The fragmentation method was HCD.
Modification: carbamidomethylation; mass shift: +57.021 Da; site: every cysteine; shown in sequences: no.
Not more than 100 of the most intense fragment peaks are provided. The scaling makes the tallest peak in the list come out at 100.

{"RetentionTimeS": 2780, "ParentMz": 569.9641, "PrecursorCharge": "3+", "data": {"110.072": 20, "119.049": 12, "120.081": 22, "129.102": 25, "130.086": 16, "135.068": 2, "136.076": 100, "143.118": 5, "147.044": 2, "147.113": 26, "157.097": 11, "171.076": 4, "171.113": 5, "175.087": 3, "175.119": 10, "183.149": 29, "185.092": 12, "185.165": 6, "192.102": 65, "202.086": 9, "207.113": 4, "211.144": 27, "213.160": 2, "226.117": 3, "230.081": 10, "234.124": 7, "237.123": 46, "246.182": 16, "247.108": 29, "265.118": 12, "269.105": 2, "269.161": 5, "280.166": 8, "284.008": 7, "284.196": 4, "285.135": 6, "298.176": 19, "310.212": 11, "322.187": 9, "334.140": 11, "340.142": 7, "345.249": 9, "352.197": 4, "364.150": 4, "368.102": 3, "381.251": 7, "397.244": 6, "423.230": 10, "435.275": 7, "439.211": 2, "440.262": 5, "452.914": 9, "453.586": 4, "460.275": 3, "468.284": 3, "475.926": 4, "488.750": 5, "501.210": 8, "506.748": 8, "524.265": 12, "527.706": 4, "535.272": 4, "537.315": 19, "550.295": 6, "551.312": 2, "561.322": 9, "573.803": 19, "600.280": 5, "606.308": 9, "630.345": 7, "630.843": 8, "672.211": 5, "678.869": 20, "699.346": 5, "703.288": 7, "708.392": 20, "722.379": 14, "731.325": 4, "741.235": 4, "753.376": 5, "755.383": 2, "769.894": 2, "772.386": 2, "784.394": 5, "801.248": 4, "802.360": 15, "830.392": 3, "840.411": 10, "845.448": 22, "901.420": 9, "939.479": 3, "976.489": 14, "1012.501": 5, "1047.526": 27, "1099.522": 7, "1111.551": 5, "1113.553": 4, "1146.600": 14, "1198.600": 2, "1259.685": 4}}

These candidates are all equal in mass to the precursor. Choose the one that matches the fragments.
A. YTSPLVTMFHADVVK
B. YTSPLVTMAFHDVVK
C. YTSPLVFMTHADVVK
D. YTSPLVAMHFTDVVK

D, peptide YTSPLVAMHFTDVVK. Matched b and y ions per candidate: 13 for A, 14 for B, 14 for C and 19 for D.

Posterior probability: 99%
Assigned peaks: 136.076 immonium Y, 237.123 a2, 183.149 PL-CO internal, 247.108 b2-H2O, 1047.526 y9, 211.144 PL internal, 147.113 y1, 129.102 y1-H2O, 845.448 y7, 120.081 immonium F, 678.869 y12++, 110.072 immonium H, 708.392 y6, 573.803 y10++, 298.176 SPL internal, 130.086 y1-NH3, 246.182 y2, 976.489 y8, 1146.600 y10, 722.379 y13++, 185.092 SP internal, 524.265 y9++, 265.118 b2, 157.097 SP-CO internal, 310.212 PLV internal, 334.140 b3-H2O, 423.230 y7++, 452.914 y12+++, 561.322 y5, 345.249 y3, 501.210 HFTD internal, 280.166 SPL-H2O internal, 630.843 y11++ 13C, 381.251 PLVA internal, 630.345 y11++, 340.142 AMH internal, 185.165 LV-CO internal, 397.244 SPLV internal, 285.135 HF internal, 171.113 VA internal, 143.118 VA-CO internal, 488.750 y8++, 284.196 LVA internal, 1259.685 y11, 364.150 FTD internal, 460.275 y4, 772.386 b14-H2O++, 213.160 LV internal, 269.105 MH internal, 439.211 VAMH internal